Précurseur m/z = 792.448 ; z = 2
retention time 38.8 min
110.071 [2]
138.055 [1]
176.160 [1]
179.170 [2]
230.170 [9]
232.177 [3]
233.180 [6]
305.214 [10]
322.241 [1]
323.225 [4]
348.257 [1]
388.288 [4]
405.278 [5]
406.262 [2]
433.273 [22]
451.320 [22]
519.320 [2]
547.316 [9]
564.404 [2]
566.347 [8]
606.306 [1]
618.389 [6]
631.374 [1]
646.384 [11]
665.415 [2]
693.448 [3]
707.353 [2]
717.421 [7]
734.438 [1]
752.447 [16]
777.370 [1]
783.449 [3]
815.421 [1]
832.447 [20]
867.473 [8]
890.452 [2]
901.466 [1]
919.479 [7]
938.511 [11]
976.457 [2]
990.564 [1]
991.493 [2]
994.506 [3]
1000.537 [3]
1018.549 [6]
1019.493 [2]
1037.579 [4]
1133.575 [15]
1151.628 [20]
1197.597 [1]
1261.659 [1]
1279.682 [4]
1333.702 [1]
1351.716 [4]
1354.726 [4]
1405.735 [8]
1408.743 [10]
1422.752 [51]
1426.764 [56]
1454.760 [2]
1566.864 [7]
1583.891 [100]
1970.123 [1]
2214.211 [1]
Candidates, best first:
1. [TMTpro]-QNVADSVDK[TMTpro] (99%)
Modifications: a TMTpro tag on the N-terminus and a TMTpro tag on K9; Calculated monoisotopic mass: 1582.8812 Da; Intensity explained: 60%; Bond coverage: 8 of 8; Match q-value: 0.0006; Protein match: Phosphatidylinositol 3,4,5-trisphosphate-dependent Rac exchanger 1 protein (Prex1, A0A8I6GLR6); Species: Rattus norvegicus; Neutral mass: 1582.881 Da
Fragment annotation: 305.21 [tag ion]; 405.28 [a1]; 433.27 [b1]; 451.32 [y1]; 519.32 [a2]; 547.32 [b2]; 566.35 [y2]; 618.39 [a3]; 646.38 [b3]; 665.42 [y3]; 717.42 [b4]; 734.44 [y4-H2O]; 752.45 [y4]; 783.45 [p-H2O++]; 815.42 [b5-NH3]; 832.45 [b5]; 867.47 [y5]; 901.47 [b6-H2O]; 919.48 [b6]; 938.51 [y6]; 1000.54 [b7-H2O]; 1018.55 [b7]; 1037.58 [y7]; 1133.58 [b8]; 1151.63 [y8]; 1583.89 [p]

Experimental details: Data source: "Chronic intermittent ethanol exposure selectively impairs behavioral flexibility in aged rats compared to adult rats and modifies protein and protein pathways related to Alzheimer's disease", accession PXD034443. This one is from Rattus norvegicus. Recorded for this sample: material: hippocampus; time: aged (70 weeks old at start); tmt mix: ethanol gavage and water gavage rats; fraction: 19. Proteolytic enzyme: trypsin. Data acquired on Q Exactive HF.